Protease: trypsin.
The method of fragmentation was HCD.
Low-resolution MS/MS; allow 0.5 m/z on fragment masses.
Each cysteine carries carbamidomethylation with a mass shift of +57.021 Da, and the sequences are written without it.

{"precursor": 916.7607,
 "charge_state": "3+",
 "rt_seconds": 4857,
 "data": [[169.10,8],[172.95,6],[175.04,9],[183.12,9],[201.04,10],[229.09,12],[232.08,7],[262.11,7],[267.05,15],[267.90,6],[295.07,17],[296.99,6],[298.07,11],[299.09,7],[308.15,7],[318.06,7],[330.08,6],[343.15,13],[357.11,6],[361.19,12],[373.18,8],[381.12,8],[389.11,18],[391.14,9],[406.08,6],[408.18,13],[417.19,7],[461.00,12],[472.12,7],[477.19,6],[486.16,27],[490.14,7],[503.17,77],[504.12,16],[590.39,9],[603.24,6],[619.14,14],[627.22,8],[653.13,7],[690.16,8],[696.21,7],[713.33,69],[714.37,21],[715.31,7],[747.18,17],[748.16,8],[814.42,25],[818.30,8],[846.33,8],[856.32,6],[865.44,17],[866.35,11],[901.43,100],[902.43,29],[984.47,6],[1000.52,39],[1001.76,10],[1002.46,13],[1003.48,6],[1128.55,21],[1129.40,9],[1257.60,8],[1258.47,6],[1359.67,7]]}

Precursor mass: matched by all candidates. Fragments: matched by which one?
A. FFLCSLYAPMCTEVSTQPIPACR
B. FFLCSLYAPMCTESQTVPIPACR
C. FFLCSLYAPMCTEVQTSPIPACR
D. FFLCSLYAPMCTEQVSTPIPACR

Option: D; peptide: FFLCSLYAPMCTEQVSTPIPACR.

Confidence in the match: almost certain
Ion assignments:
- y1 +R, 175.04
- y3 +AC, 406.08
- y4 +P, 503.17
- y6 +PI, 713.33
- y6 2+, 357.11
- y7 +T, 814.42
- y8 +S, 901.43
- y9 +V, 1000.52
- y10 +Q, 1128.55
- y11 +E, 1257.60
- b2 +FF, 295.07
- b3 +L, 408.18
- b8, 1002.46
- y2-NH3, 318.06
- y3-NH3, 389.11
- y4-NH3, 486.16
- b3-NH3, 391.14
- b8-H2O, 984.47
- a2, 267.05
- a5, 627.22
- y4 iso1, 504.12
- y6 iso1, 714.37
- y8 iso1, 902.43
- b8 iso1, 1003.48
- y10 iso1, 1129.40
- y11 iso1, 1258.47